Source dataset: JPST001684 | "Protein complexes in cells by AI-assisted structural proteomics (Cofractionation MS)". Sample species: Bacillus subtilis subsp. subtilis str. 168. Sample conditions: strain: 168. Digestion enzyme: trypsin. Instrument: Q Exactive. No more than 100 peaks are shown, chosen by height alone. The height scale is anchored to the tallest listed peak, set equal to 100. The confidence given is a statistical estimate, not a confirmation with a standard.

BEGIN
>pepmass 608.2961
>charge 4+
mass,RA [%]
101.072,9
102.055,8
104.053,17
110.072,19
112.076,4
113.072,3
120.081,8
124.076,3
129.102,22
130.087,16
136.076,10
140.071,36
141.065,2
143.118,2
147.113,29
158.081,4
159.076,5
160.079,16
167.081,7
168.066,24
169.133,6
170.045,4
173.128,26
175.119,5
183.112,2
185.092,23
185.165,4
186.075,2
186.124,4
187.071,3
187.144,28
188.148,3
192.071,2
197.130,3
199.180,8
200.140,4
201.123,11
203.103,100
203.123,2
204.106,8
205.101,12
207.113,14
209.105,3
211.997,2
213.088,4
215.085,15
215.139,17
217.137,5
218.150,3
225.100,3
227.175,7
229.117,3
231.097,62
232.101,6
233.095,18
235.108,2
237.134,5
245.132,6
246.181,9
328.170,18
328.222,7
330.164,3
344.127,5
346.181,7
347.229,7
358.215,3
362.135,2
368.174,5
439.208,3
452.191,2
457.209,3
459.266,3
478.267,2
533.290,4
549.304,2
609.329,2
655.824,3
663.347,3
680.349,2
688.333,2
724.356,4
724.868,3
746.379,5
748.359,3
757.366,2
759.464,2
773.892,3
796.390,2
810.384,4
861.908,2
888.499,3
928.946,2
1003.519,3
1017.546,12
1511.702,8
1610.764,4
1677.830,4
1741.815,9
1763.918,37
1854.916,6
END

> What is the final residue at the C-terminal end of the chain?
Lysine, K.

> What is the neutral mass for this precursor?
2429.155 Da, i.e. (m/z − 1.00728) × 4.

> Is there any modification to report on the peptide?
Yes, the peptide is modified: oxidation on M15.

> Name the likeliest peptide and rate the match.
1) TEMTLLMVHAQDHLM[+15.9949]NAMTVK	confident

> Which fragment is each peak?
147.113,y1 +K
246.181,y2 +V
347.229,y3 +T
478.267,y4 +M
549.304,y5 +A
663.347,y6 +N
810.384,y7 +M[+15.9949]
1511.702,y13
1610.764,y14 +V
1741.815,y15 +M
1854.916,y16 +L
231.097,b2 +TE
362.135,b3 +M
129.102,y1-H2O
130.087,y1-NH3
213.088,b2-H2O
344.127,b3-H2O
203.103,a2
328.170,internal-MTL-H2O
328.222,internal-TLL
346.181,internal-MTL
358.215,internal-LLM
368.174,internal-MVH
439.208,internal-MVHA
452.191,internal-HAQD
459.266,internal-MTLL
101.072,Q immonium
102.055,E immonium
104.053,M immonium
110.072,H immonium
204.106,a2 13C
232.101,b2 13C

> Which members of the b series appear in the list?
b2 and b3.

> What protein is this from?
Lichenan-specific phosphotransferase enzyme IIA component (licA, P46319), residues 69 to 89.

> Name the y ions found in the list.
y1, y2, y3, y4, y5, y6, y7, y13, y14, y15 and y16.